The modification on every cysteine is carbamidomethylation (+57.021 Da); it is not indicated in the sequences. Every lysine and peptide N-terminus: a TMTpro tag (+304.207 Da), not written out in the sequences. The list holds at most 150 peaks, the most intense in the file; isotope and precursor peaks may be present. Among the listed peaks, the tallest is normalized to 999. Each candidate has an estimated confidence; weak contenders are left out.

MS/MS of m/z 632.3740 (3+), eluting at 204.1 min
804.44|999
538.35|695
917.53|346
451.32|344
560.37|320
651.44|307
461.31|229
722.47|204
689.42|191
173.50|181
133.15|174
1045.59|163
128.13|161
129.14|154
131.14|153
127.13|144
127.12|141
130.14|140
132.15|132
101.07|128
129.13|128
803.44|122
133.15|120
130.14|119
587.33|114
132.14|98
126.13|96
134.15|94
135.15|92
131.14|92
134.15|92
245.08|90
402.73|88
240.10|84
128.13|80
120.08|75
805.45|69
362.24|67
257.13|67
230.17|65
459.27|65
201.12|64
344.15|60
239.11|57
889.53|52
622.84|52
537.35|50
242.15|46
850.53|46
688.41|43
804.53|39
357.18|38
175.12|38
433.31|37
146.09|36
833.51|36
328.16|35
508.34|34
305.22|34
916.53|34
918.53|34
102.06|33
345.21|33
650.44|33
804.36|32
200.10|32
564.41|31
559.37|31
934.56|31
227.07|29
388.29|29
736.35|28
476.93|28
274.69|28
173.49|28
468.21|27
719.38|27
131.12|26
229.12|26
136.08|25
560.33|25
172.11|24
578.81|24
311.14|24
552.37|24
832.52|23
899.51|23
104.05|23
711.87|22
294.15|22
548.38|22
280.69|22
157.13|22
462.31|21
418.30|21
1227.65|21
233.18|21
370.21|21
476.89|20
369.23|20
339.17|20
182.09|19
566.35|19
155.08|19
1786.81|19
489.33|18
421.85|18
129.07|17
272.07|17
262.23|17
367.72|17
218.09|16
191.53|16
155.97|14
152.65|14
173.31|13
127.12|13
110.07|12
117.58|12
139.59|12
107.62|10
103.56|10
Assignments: 451.32 = y1 +K, 538.35 = y2 +S, 651.44 = y3 +I, 722.47 = y4 +A, 850.53 = y5 +Q, 362.24 = b1 +G, 461.31 = b2 +V, 560.37 = b3 +V, 689.42 = b4 +Q[Deamidated], 804.44 = b5 +D, 917.53 = b6 +L, 1045.59 = b7 +Q, 832.52 = y5-H2O, 833.51 = y5-NH3, 899.51 = b6-H2O, 1227.65 = b9-NH3, 433.31 = a2, 889.53 = a6, 172.11 = internal QA-CO, 200.10 = internal QA, 201.12 = internal IS, 229.12 = internal VQ[Deamidated], 242.15 = internal LQ, 245.08 = internal Q[Deamidated]D, 257.13 = internal QQ, 328.16 = internal QQA, 344.15 = internal VQ[Deamidated]D, 357.18 = internal DLQ, 370.21 = internal LQQ, 101.07 = imm. Q, 305.22 = intact tag, 126.13 = reporter, 127.12 = reporter, 127.12 = reporter, 127.13 = reporter, 128.13 = reporter, 128.13 = reporter, 129.13 = reporter, 129.14 = reporter, 130.14 = reporter, 130.14 = reporter, 131.14 = reporter, 131.14 = reporter, 132.14 = reporter, 132.15 = reporter, 133.15 = reporter, 133.15 = reporter, 134.15 = reporter, 134.15 = reporter, 135.15 = reporter, 462.31 = b2 iso1, 805.45 = b5 iso1, 918.53 = b6 iso1
Leading candidate: GVVQ[Deamidated]DLQQAISK (0.99)
Modified residues: deamidation on Q4 | Chemical formula: C71[13C]14H145N17[15N]4O26 | Mass error: -1.0 ppm | Matched intensity: 75% | Backbone bonds with an ion: 11 of 11 | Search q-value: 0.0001 | Species: Mus musculus | Order taken from the database: none

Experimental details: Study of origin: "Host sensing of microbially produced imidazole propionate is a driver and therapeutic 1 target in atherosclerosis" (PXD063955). organism=Mus musculus. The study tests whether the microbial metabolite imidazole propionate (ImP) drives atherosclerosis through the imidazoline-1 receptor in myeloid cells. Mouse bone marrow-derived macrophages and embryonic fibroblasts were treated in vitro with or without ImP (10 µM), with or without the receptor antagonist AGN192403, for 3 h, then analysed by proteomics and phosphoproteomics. Peptides were produced with trypsin as the protease. The peptide ions were fragmented by HCD; the mass spectrometer was Orbitrap Fusion.